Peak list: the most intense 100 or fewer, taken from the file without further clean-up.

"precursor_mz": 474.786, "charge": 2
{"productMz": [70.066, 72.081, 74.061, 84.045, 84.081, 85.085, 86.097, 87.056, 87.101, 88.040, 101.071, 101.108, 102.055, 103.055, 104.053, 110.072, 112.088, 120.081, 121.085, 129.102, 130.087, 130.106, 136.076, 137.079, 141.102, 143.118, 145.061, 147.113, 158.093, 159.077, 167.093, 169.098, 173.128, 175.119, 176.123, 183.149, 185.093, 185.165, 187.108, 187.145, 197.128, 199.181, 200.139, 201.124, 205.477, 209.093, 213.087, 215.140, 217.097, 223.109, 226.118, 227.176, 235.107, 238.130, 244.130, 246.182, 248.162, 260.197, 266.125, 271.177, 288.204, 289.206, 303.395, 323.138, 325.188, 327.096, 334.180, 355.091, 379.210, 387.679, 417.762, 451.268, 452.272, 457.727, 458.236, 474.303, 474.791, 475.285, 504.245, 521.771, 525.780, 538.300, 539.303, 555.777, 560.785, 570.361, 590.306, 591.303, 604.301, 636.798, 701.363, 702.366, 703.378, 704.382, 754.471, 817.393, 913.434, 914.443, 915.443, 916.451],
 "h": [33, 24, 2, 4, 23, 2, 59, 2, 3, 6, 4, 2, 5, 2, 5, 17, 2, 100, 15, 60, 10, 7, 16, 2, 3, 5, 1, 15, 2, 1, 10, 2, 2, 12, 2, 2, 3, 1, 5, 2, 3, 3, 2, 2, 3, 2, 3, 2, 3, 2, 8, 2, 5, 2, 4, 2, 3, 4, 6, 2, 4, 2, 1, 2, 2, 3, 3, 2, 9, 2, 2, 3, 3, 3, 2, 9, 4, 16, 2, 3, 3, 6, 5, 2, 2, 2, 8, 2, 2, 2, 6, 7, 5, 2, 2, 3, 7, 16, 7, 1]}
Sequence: [+57.0215]-HAIPNLVK
Chance of being right: 70%
Peak labels: 70.066 = immonium P; 72.081 = immonium V; 84.081 = immonium K-NH3; 85.085 = immonium K-NH3 M+1; 86.097 = immonium L/I; 87.056 = immonium N; 87.101 = immonium L/I M+1; 101.108 = immonium K; 110.072 = immonium H; 129.102 = y1-H2O; 130.087 = y1-NH3; 130.106 = y1-H2O M+1; 147.113 = y1; 167.093 = a1; 238.130 = a2; 246.182 = y2; 266.125 = b2; 325.188 = int IPN; 379.210 = b3; 570.361 = y5; 590.306 = b5

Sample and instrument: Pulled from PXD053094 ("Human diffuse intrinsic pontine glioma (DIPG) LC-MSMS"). In terms of species, the sample is from Homo sapiens. Digestion was done with trypsin. The peptide ions were fragmented by HCD; the mass spectrometer was Q Exactive HF.